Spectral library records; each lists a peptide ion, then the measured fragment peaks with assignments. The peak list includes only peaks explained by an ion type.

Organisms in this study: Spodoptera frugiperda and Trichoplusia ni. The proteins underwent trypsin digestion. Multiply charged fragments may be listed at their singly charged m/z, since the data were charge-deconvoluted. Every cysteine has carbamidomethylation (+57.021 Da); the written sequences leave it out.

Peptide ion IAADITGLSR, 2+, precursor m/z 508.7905
157.13 [25.0] [a2]; 158.09 [7.8] [y1-NH3];
175.12 [5.9] [y1]; 185.13 [30.9] [b2];
256.17 [4.3] [b3]; 258.11 [4.6] [internal-AAD];
343.20 [2.4] [a4]; 371.19 [10.4] [b4];
432.26 [14.7] [y4]; 533.31 [37.6] [y5];
646.39 [29.5] [y6]; 744.40 [2.3] [y7-NH3];
761.41 [36.9] [y7]; 832.45 [100.0] [y8];
903.49 [62.0] [y9]
Match probability: 0.98

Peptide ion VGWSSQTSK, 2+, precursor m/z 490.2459
129.10 [9.8] [a2]; 130.09 [1.9] [y1-NH3];
147.11 [3.0] [y1]; 157.10 [11.2] [b2];
159.09 [42.3] [W immonium]; 216.11 [2.0] [internal-GW-CO];
234.15 [6.2] [y2]; 244.11 [10.4] [internal-GW];
335.19 [10.6] [y3]; 403.69 [14.6] [y7-NH3++];
412.20 [2.7] [y7++]; 446.23 [3.0] [y4-NH3];
463.26 [2.8] [y4]; 550.28 [18.0] [y5];
619.30 [3.4] [y6-H2O]; 637.32 [81.8] [y6];
823.40 [30.9] [y7]; 862.41 [2.3] [y8-H2O];
880.42 [100.0] [y8]
Match probability: 0.99

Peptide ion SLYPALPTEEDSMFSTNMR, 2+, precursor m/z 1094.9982
136.08 [8.7] [Y immonium]; 141.10 [2.5] [internal-PA-CO];
169.10 [14.6] [internal-PA]; 173.13 [3.3] [a2];
201.12 [2.5] [b2]; 261.12 [1.6] [internal-YP];
282.18 [8.4] [internal-PAL]; 332.16 [5.1] [internal-YPA];
364.19 [3.0] [b3]; 461.24 [2.0] [b4];
514.27 [1.8] [b5-H2O]; 532.28 [2.2] [b5];
608.28 [2.1] [y5]; 755.35 [3.1] [y6];
886.39 [1.4] [y7]; 973.43 [12.7] [y8];
1088.45 [5.0] [y9]; 1217.49 [7.3] [y10];
1346.54 [4.9] [y11]; 1447.59 [6.2] [y12];
1526.61 [9.4] [y13-H2O]; 1544.64 [100.0] [y13];
1657.73 [2.7] [y14]; 1728.76 [4.5] [y15];
1825.82 [5.1] [y16]
Match probability: 0.99